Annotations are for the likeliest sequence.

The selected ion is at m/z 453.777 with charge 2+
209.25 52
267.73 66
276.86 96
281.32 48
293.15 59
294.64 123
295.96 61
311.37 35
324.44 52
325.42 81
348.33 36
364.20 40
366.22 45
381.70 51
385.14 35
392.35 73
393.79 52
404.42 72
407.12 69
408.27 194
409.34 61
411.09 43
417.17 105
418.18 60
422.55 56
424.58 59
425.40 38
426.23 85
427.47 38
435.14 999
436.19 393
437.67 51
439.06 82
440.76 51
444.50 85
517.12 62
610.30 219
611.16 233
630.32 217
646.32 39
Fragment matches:
- y4, 517.12
- y5, 630.32
- b2, 276.86
- parent-H2O(2+), 444.50
Ranking:
* LYLLQTR | high, 85%
PTMs: none
Formula: C42H71N11O11
Explained intensity: 11%
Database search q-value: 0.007
Neutral mass: 905.539 Da
Order taken from the database: L1-Y2, L4-R7

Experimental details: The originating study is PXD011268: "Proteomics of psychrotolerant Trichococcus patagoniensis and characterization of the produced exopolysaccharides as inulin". Species: Trichococcus patagoniensis. Recorded for this sample: strain: DSM 18806T; material: cells; treatment: growth at 0 °C; extract: French press lysate, in-gel tryptic digest; fraction: gel slice a. The proteins were cleaved with trypsin. Peptides were fragmented with CID and the spectra were recorded on LTQ Orbitrap. Fragment tolerance: 0.5 m/z.